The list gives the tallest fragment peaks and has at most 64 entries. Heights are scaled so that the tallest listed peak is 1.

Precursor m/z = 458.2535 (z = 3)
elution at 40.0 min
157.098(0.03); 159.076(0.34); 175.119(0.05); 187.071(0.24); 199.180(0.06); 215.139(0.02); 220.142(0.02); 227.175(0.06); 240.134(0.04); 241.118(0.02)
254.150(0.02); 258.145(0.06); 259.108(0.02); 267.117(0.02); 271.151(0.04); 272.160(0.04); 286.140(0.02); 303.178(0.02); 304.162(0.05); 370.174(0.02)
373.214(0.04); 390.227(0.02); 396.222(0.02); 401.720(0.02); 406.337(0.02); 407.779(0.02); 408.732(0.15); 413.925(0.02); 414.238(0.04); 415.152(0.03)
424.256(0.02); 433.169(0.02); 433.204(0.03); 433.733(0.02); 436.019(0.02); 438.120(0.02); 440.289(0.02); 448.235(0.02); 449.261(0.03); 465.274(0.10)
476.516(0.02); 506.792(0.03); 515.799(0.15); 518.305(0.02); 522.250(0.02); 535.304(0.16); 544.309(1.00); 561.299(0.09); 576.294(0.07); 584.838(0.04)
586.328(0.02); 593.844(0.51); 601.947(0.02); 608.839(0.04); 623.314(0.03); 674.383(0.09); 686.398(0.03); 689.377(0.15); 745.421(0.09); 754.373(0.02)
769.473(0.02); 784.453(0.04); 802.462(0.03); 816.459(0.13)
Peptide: DAVGTLAALKEER
Estimated confidence: 99%
Not ruled out: none
PTMs: none
Theoretical neutral mass: 1371.7358 Da
Intensity explained: 74%
Backbone bonds with an ion: 11 of 12
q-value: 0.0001
Organism: Toxoplasma gondii
Observed mass: 1371.739 Da
Peak identities: 175.119: y(1), 304.162: y(2), 433.204: y(3), 561.299: y(4), 674.383: y(5), 745.421: y(6), 373.214: y(6)²⁺, 816.459: y(7), 408.732: y(7)²⁺, 465.274: y(8)²⁺, 515.799: y(9)²⁺, 544.309: y(10)²⁺, 593.844: y(11)²⁺, 187.071: b(2), 286.140: b(3), 535.304: b(11)²⁺, 506.792: y(9)-H2O²⁺, 584.838: y(11)-H2O²⁺, 159.076: a(2), 258.145: a(3), 157.098: internal VG, 215.139: internal TL, 254.150: internal GTL-H2O, 272.160: internal GTL

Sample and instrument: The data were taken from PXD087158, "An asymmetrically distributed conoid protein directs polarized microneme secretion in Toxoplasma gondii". Species of origin: Toxoplasma gondii ME49. Experimental condition: extract: streptavidin enrichment of biotinylated proteins, in-gel tryptic digest. For digestion, trypsin was used.